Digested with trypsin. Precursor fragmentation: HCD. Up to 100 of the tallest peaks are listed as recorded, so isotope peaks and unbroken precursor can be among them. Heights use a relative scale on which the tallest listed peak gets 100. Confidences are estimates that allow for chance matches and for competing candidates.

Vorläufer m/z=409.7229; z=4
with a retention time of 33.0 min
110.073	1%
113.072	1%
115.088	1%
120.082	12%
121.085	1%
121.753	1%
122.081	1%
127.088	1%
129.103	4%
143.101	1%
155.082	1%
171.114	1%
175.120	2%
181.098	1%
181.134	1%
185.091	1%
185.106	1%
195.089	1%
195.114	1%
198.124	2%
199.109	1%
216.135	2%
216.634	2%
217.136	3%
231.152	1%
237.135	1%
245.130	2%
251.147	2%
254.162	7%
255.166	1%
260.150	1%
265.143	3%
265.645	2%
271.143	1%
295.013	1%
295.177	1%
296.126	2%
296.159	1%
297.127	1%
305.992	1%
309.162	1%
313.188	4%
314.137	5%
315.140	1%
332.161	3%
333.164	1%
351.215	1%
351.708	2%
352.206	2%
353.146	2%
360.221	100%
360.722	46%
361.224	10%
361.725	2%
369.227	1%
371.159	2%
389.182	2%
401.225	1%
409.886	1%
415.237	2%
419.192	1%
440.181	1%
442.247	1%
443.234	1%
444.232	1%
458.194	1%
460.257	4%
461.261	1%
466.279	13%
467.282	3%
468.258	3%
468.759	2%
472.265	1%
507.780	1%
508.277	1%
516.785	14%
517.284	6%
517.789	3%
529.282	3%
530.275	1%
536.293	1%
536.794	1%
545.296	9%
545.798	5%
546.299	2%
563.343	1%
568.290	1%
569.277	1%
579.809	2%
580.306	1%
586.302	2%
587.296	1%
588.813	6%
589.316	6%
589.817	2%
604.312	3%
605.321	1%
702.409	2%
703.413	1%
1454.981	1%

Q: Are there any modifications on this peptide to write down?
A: Negative.

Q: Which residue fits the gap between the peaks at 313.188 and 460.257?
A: A difference of 147.069 is observed; it matches phenylalanine (F), residue mass 147.068.

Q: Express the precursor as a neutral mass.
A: The value is 1634.862 Da, the product of (m/z − 1.00728) and 4.

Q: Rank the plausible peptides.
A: KSPFSGPTDPRPPPR (prob. 99%)

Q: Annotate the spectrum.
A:
  120.082 immonium F
  121.085 immonium F 13C
  127.088 GP-CO internal
  155.082 GP internal
  175.120 y1
  185.091 SP internal
  195.114 PP internal
  198.124 b2-H2O
  199.109 b2-NH3
  216.135 b2
  217.136 PF-CO internal
  245.130 PF internal
  254.162 y2-H2O
  255.166 y2-H2O 13C
  265.143 b5-H2O++
  265.645 b5-H2O++ 13C
  295.177 b3-H2O
  296.126 PTD-H2O internal
  296.159 b3-NH3
  297.127 PTD-H2O internal 13C
  313.188 b3
  314.137 PTD internal
  315.140 PTD internal 13C
  332.161 SPF internal
  333.164 SPF internal 13C
  351.215 y3-H2O
  351.708 y6-NH3++
  352.206 y6-NH3++ 13C
  360.221 y6++
  360.722 y6++ 13C
  361.224 y6++ 13C2
  361.725 y6++ 13C3
  369.227 y3
  371.159 GPTD internal
  389.182 PFSG internal
  419.192 SPFS internal
  442.247 b4-H2O
  443.234 b4-NH3
  460.257 b4
  461.261 b4 13C
  466.279 y4
  467.282 y4 13C
  468.258 y8++
  468.759 y8++ 13C
  507.780 y9-H2O++
  508.277 y9-H2O++ 13C
  516.785 y9++
  517.284 y9++ 13C
  517.789 y9++ 13C2
  529.282 b5-H2O
  536.293 y10-H2O++
  536.794 y10-H2O++ 13C
  545.296 y10++
  545.798 y10++ 13C
  546.299 y10++ 13C2
  579.809 y11-H2O++
  580.306 y11-H2O++ 13C
  586.302 b6-H2O
  588.813 y11++
  589.316 y11++ 13C
  589.817 y11++ 13C2
  604.312 b6
  605.321 b6 13C
  702.409 y6-NH3
  703.413 y6-NH3 13C